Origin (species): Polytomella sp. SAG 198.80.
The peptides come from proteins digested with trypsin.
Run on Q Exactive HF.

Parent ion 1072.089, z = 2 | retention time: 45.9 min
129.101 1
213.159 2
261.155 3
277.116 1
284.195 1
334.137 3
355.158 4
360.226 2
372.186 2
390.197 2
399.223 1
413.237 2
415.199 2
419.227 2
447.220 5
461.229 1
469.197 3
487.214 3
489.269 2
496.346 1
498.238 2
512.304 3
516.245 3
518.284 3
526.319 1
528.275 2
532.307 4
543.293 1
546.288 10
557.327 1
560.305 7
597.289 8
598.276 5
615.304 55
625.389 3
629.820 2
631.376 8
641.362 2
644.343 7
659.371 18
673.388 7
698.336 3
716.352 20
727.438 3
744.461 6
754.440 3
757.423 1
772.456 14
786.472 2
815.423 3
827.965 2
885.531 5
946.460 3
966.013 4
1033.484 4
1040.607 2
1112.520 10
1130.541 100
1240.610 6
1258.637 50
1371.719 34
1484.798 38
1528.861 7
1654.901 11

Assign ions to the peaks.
{"129.101": "y1-H2O+", "213.159": "b2+", "261.155": "y2+", "277.116": "FE internal", "284.195": "GIL internal", "334.137": "FEG internal", "355.158": "PGAE internal", "360.226": "b3+", "372.186": "y3-H2O+", "390.197": "y3+", "413.237": "EGIL internal", "415.199": "PSMV internal", "447.220": "LFEG internal", "461.229": "y4+", "469.197": "PGAEN internal", "489.269": "b4+", "516.245": "PSMVT internal", "528.275": "b5-H2O+", "546.288": "b5+", "597.289": "y6-H2O+", "598.276": "y6-NH3+", "615.304": "y6+", "629.820": "y12++", "631.376": "a6+", "641.362": "b6-H2O+", "659.371": "b6+", "698.336": "y7-H2O+", "716.352": "y7+", "744.461": "a7+", "754.440": "b7-H2O+", "772.456": "b7+", "815.423": "y8+", "827.965": "y16++", "885.531": "b8+", "946.460": "y9+", "966.013": "y18++", "1033.484": "y10+", "1112.520": "y11-H2O+", "1130.541": "y11+", "1240.610": "y12-H2O+", "1258.637": "y12+", "1371.719": "y13+", "1484.798": "y14+", "1528.861": "b14+", "1654.901": "y16+"}

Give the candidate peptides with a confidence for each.
VLFEGILLKPSMVTPGAENK - 0.99

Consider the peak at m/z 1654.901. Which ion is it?
At m/z 1654.901 the ion is y16+, which denotes the last 16 residues (GILLKPSMVTPGAENK), charge 1+.